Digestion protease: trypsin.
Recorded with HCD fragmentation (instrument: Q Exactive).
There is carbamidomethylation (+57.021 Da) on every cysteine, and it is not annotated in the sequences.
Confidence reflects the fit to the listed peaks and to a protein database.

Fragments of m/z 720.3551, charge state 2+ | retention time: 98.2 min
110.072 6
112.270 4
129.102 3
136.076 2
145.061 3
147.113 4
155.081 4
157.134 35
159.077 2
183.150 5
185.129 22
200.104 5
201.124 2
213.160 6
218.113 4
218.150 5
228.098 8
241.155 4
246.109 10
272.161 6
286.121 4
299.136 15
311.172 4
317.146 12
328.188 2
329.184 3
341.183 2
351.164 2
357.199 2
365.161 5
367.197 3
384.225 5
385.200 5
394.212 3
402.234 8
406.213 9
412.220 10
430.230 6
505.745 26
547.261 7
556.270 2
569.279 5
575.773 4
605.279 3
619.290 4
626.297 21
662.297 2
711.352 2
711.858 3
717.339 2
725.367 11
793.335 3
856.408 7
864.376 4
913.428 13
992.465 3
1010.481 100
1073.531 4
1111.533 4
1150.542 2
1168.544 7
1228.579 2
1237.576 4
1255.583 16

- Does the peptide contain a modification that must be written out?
  Modifications to report: none.

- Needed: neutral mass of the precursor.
  Mass (neutral) 1438.696 Da, computed as (m/z − 1.00728) × 2.

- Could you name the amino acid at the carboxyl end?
  Lysine [K].

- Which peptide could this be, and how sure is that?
  ALSGTPGMVGYGMAK [0.99]

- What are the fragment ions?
  129.102	y(1)-H2O
136.076	imm. Y
145.061	int(SG)
147.113	y(1)
155.081	int(PG)
157.134	a(2)
159.077	int(GT)
185.129	b(2)
201.124	y(2)-NH3
218.150	y(2)
228.098	int(SGT-H2O)
246.109	int(SGT)
272.161	b(3)
286.121	int(PGM)
311.172	b(4)-H2O
329.184	b(4)
402.234	a(5)
406.213	y(4)
412.220	b(5)-H2O
430.230	b(5)
505.745	y(10)(2+)
547.261	y(11)-H2O(2+)
556.270	y(11)(2+)
569.279	y(5)
575.773	y(12)-H2O(2+)
605.279	int(PGMVGY)
619.290	y(13)-H2O(2+)
626.297	y(6)
711.352	parent-H2O(2+)
711.858	parent-H2O(2+) isotope
725.367	y(7)
856.408	y(8)
913.428	y(9)
1010.481	y(10)
1111.533	y(11)
1150.542	y(12)-H2O
1168.544	y(12)
1237.576	y(13)-H2O
1255.583	y(13)

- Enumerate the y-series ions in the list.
  y1, y2, y4, y5, y6, y7, y8, y9, y10, y11, y12 and y13.

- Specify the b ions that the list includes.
  b2, b3, b4 and b5.

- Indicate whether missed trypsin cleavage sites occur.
  Zero missed sites.